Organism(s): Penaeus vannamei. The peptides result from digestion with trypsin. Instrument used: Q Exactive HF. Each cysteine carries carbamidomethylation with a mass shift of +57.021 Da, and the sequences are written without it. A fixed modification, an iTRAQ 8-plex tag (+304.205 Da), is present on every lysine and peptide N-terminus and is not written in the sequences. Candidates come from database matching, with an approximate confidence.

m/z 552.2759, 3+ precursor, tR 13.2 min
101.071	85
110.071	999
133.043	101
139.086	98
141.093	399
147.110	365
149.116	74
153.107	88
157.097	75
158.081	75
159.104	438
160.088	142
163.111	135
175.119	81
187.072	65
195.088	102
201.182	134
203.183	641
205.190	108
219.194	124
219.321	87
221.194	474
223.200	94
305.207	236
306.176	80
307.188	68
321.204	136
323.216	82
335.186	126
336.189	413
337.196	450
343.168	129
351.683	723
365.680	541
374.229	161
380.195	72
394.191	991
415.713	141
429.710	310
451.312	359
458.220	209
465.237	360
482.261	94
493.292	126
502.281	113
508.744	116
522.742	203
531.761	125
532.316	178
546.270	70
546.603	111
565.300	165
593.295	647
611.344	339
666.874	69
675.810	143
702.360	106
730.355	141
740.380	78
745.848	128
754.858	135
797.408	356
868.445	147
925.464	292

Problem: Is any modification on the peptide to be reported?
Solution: None to report.

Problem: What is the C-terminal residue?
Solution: Lysine (K)

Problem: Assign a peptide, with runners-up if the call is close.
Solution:
1. CQHGAGECK [near certain]

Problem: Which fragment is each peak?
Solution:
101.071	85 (imm(Q))
110.071	999 (imm(H))
133.043	101 (imm(C(cam)))
139.086	98 (unassigned)
141.093	399 (unassigned)
147.110	365 (unassigned)
149.116	74 (unassigned)
153.107	88 (unassigned)
157.097	75 (unassigned)
158.081	75 (unassigned)
159.104	438 (unassigned)
160.088	142 (unassigned)
163.111	135 (unassigned)
175.119	81 (unassigned)
187.072	65 (int(GE))
195.088	102 (int(HG))
201.182	134 (unassigned)
203.183	641 (unassigned)
205.190	108 (unassigned)
219.194	124 (unassigned)
219.321	87 (unassigned)
221.194	474 (unassigned)
223.200	94 (unassigned)
305.207	236 (unassigned)
306.176	80 (y2²⁺)
307.188	68 (unassigned)
321.204	136 (unassigned)
323.216	82 (unassigned)
335.186	126 (unassigned)
336.189	413 (unassigned)
337.196	450 (unassigned)
343.168	129 (unassigned)
351.683	723 (unassigned)
365.680	541 (b3²⁺)
374.229	161 (unassigned)
380.195	72 (unassigned)
394.191	991 (b4²⁺)
415.713	141 (unassigned)
429.710	310 (b5²⁺)
451.312	359 (y1)
458.220	209 (b6²⁺)
465.237	360 (b1)
482.261	94 (unassigned)
493.292	126 (unassigned)
502.281	113 (unassigned)
508.744	116 (unassigned)
522.742	203 (b7²⁺)
531.761	125 (y7²⁺)
532.316	178 (unassigned)
546.270	70 (p-H2O³⁺)
546.603	111 (p-NH3³⁺)
565.300	165 (a2)
593.295	647 (b2)
611.344	339 (y2)
666.874	69 (unassigned)
675.810	143 (unassigned)
702.360	106 (a3)
730.355	141 (b3)
740.380	78 (y3)
745.848	128 (unassigned)
754.858	135 (unassigned)
797.408	356 (y4)
868.445	147 (y5)
925.464	292 (y6)

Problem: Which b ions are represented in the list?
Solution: b1, b2, b3, b4, b5, b6 and b7.